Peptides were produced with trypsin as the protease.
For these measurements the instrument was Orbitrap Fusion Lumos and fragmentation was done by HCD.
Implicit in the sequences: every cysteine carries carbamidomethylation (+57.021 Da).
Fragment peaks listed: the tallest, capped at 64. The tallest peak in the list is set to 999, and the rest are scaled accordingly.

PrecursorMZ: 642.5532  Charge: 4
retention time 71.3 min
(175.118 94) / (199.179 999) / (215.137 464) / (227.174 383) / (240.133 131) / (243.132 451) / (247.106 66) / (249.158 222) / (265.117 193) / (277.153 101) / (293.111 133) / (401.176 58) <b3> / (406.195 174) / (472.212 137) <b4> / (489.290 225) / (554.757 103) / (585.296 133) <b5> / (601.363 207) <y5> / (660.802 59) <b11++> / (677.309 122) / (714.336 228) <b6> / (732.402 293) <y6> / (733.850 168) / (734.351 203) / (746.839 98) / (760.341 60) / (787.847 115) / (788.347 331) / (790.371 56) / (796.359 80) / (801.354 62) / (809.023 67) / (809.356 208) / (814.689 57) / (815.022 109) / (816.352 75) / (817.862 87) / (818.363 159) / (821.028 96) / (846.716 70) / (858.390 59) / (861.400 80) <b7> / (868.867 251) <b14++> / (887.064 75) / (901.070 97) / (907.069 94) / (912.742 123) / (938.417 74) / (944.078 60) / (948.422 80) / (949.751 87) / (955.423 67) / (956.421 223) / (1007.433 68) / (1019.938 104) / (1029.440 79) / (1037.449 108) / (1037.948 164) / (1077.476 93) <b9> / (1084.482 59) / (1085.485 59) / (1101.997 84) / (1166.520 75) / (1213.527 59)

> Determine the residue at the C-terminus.
K = lysine.

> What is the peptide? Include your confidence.
REDALEFSEKDWDDVMNLNIK
Est. probability: 0.99

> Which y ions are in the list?
y5 and y6.

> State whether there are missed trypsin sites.
2, located after R1 and K10.